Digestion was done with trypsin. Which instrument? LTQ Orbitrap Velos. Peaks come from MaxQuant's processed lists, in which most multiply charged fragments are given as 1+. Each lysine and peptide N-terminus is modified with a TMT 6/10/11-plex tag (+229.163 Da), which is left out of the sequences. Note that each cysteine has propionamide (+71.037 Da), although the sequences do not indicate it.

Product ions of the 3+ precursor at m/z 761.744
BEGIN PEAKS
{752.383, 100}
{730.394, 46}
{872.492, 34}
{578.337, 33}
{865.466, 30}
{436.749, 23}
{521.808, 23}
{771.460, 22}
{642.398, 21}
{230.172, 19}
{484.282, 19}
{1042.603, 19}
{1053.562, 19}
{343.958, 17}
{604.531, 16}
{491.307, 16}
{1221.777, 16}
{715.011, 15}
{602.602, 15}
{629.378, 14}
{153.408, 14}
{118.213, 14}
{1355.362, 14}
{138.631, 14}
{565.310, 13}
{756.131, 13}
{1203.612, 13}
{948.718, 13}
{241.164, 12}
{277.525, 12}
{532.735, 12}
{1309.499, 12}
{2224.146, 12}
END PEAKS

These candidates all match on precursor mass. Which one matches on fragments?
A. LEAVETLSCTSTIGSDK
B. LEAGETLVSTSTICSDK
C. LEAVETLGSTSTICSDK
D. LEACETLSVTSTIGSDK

Option C: LEAVETLGSTSTICSDK.

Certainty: 99%
Labelled peaks: 752.383 y4 | 872.492 b6 | 578.337 y3 | 865.466 y5 | 771.460 b5 | 642.398 b4 | 230.172 intact tag | 1042.603 b8 | 1053.562 y7 | 491.307 y2